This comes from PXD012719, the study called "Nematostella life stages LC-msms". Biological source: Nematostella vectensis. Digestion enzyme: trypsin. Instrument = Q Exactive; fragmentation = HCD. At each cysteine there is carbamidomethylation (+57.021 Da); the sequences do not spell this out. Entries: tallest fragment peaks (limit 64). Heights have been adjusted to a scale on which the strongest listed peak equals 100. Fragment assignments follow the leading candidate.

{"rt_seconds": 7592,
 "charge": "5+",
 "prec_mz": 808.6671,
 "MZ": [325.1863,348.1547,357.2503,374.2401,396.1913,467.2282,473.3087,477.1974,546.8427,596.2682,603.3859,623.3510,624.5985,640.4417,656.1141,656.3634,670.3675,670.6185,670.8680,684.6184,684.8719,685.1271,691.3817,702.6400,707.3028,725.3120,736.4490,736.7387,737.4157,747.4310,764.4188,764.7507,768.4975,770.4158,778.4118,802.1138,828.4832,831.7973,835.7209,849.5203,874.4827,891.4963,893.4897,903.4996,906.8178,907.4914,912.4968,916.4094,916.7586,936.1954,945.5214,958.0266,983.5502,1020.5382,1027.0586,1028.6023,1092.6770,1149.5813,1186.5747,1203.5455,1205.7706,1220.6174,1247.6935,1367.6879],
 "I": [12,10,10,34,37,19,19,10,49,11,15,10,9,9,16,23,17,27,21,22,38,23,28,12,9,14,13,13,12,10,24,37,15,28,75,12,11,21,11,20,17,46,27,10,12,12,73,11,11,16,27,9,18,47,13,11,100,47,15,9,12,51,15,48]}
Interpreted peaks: 325.1863 -> LPN internal | 357.2503 -> y3 | 546.8427 -> y10(2+) | 603.3859 -> y11(2+) | 623.3510 -> PNIQAV internal | 640.4417 -> y6 | 736.7387 -> b19(3+) | 768.4975 -> y7 | 770.4158 -> b20(3+) | 831.7973 -> b22(3+) | 874.4827 -> b23(3+) | 893.4897 -> b24(3+) | 912.4968 -> b25(3+) | 945.5214 -> b26(3+) | 958.0266 -> b16(2+) | 1092.6770 -> y10 | 1205.7706 -> y11
Best match: HLQLAVRNDEELNRLLHGVTIAQGGVLPNIQAVLLPK
Certainty: probable, 90%
Other contenders: none
Modified residues: none
Formula: C180H304N54O51
Theoretical neutral mass: 4038.2855 Da
Precursor mass error: +3.4 ppm
Backbone bonds with an ion: 12 of 36
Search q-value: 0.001
Precursor neutral mass: 4038.299 Da
Order not shown by the fragments: H1-L16, H17-V19, I21-A22, P28-I30, A32-L34, L35-K37
Probable co-eluting peptide: TFFAEEISSMVLNK [z=2] - 374.2401 -> y3 | 396.1913 -> b3 | 467.2282 -> b4 | 473.3087 -> y4 | 596.2682 -> b5 | 691.3817 -> y6 | 725.3120 -> b6 | 778.4118 -> y7 | 891.4963 -> y8 | 1020.5382 -> y9 | 1149.5813 -> y10 | 1220.6174 -> y11 | 1367.6879 -> y12